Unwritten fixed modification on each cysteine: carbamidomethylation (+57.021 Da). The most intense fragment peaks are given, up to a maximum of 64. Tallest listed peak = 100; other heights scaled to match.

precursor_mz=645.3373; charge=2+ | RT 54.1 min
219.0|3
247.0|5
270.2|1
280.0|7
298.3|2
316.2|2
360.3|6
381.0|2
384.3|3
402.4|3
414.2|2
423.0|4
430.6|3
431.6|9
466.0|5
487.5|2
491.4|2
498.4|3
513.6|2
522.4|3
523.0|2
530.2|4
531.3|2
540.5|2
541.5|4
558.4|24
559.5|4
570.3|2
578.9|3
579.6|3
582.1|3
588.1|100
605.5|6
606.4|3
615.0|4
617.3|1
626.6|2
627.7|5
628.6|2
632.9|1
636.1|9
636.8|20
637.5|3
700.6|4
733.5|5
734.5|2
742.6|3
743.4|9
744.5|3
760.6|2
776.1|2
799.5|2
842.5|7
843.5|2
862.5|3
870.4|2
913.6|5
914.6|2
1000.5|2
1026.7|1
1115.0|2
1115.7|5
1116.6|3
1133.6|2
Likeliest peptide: DMLAVSDNLRR
Conf.: very strong
Modified residues: none
Molecular formula: C52H92N18O18S
Mass error: +3.3 ppm
Explained intensity: 58%
Bonds covered: 5 of 10
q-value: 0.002
Protein's organism: Rhizobium leguminosarum
Measured neutral mass: 1288.660 Da
Interpreted peaks:
558.4: y4
466.0: y8 2+
588.1: y10 2+
360.3: b3
530.2: b5
1115.7: b10
541.5: y4-NH3
742.6: y6-H2O
743.4: y6-NH3
842.5: y7-NH3
913.6: y8-NH3
636.1: precursor-H2O 2+
531.3: b5 iso1
559.5: y4 iso1
744.5: y6-NH3 iso1
843.5: y7-NH3 iso1
914.6: y8-NH3 iso1
1116.6: b10 iso1

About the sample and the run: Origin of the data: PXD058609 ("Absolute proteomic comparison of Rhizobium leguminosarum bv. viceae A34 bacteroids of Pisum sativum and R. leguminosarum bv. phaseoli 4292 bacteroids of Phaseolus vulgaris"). The sample: material: root nodule bacteroids. The protease here was trypsin. How were the spectra acquired? On LTQ Orbitrap, using CID. The fragment scans are low resolution (about ±0.5 m/z).